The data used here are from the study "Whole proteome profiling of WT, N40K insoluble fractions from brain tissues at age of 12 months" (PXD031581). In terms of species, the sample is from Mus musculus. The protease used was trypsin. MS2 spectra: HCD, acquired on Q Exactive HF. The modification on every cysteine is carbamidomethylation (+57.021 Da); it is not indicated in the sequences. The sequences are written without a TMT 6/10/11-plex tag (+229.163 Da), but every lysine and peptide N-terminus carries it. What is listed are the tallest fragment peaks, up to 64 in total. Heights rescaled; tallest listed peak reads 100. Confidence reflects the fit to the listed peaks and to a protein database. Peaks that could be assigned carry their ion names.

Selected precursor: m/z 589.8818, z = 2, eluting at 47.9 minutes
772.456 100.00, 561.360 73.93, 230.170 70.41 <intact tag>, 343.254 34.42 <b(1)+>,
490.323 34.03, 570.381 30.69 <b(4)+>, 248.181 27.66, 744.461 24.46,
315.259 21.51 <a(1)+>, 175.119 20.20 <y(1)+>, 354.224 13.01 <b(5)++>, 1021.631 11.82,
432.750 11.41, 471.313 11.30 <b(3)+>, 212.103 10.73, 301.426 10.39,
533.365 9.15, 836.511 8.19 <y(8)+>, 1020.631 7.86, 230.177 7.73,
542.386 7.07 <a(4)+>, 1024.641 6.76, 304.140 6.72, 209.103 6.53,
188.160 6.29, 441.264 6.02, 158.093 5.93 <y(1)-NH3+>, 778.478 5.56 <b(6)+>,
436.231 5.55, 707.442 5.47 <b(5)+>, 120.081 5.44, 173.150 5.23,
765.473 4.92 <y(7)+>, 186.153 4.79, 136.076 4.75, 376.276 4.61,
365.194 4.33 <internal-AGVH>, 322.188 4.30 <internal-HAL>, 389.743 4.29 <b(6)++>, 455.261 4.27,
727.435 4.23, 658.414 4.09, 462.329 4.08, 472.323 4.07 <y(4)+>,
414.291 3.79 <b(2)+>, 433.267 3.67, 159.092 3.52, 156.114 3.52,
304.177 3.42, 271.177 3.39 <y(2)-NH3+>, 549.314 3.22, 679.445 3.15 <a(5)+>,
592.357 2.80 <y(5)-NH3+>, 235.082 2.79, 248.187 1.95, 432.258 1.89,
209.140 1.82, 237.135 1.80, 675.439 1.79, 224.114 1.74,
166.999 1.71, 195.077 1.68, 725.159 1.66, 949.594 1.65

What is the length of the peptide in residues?
9 residues long.

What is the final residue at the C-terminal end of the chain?
The residue is arginine (R).

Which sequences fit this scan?
LAGVHALLR
Reliability: 0.99

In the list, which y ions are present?
y1, y4, y7 and y8.